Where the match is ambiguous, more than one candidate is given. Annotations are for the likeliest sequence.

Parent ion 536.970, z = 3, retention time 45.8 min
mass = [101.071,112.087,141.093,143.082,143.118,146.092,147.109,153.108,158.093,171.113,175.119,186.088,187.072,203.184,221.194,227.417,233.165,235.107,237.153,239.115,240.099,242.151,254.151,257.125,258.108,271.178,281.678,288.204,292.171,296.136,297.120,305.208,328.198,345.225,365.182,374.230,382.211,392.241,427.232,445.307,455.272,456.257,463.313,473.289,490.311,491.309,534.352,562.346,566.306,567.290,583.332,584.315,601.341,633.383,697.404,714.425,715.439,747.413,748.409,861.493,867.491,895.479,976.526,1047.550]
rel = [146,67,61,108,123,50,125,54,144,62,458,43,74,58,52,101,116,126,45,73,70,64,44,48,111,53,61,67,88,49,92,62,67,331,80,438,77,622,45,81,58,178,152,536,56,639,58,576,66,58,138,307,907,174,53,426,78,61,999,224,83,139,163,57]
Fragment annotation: 175.119 [y1 +R]; 288.204 [y2 +I]; 345.225 [y3 +G]; 473.289 [y4 +Q]; 601.341 [y5 +Q]; 714.425 [y6 +I]; 861.493 [y7 +F]; 976.526 [y8 +D]; 1047.550 [y9 +A]; 392.241 [b1 +(+304.21)-S]; 491.309 [b2 +V]; 562.346 [b3 +A]; 633.383 [b4 +A]; 748.409 [b5 +D]; 895.479 [b6 +F]; 158.093 [y1-NH3]; 271.178 [y2-NH3]; 328.198 [y3-NH3]; 455.272 [y4-H2O]; 456.257 [y4-NH3]; 584.315 [y5-NH3]; 697.404 [y6-NH3]; 463.313 [a2]; 534.352 [a3]; 867.491 [a6]; 143.082 [int(AA)]; 143.118 [int(VA-CO)]; 171.113 [int(VA)]; 186.088 [int(QG)]; 187.072 [int(AD)]; 242.151 [int(IQ)]; 257.125 [int(QQ)]; 258.108 [int(AAD)]; 427.232 [int(IQQG)]; 101.071 [imm. Q]; 112.087 [imm. R-NH3]
Best hit: (+304.21)-SVAADFIQQGIR (secure, 99%)
Theoretical neutral mass: 1607.8938 Da
Explained intensity: 77%
Species: Capra hircus
Precursor neutral mass: 1607.888 Da
Residues the ladder does not order: none

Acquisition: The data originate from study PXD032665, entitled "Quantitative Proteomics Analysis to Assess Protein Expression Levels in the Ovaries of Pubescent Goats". Sample origin: Capra hircus. Recorded for this sample: strain: Anhui white goat; material: ovary; itraq mix: prepubertal and pubertal ovaries. The peptides result from digestion with trypsin. Measured on Q Exactive HF.